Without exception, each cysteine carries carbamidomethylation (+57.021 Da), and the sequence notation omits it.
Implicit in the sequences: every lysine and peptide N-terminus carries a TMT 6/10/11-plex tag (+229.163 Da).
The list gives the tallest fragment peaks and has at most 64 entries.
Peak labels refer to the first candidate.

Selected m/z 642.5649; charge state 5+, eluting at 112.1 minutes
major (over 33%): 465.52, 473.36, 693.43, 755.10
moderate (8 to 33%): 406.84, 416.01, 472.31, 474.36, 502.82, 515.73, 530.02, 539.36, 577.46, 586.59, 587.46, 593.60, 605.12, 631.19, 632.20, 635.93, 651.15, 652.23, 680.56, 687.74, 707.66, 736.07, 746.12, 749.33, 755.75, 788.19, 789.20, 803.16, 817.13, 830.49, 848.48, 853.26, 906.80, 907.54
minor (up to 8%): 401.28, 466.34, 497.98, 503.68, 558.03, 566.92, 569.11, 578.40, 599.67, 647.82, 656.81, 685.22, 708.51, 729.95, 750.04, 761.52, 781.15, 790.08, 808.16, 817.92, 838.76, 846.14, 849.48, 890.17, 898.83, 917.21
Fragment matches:
  473.36 y2
  530.02 y5 2+
  577.46 b3
  578.40 b3 isotope
  586.59 y6 2+
  651.15 y7 2+
  693.43 y14 3+
  707.66 y8 2+
  736.07 y15 3+
  755.10 y16 3+
  761.52 b5
  789.20 y9 2+
  817.13 b14 2+ or y18 3+
  830.49 b6-H2O
  848.48 b6
  849.48 b6 isotope
  853.26 y11 2+
  917.21 y12 2+
Best match: ALYPSSVGQPFQGAYLEINKNPK - confident, 99%
Modified residues: only the fixed ones; Chemical formula: C140[13C]12H237N32[15N]3O40; Theoretical neutral mass: 3207.7901 Da; From protein: Unconventional myosin-Ib (MYO1B, O43795); Protein's organism: Homo sapiens; Order not fixed by the main ion series: A1-Y3, P4-S5, P10-F11, G13-A14, N19-N21, P22-K23

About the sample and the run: The sample under study is from Homo sapiens. Recorded for this sample: fraction: 2. Digestion of the proteins employed trypsin. Spectra were acquired by CID fragmentation; the instrument was Orbitrap Fusion Lumos. Expect fragment mass errors of up to 0.5 m/z.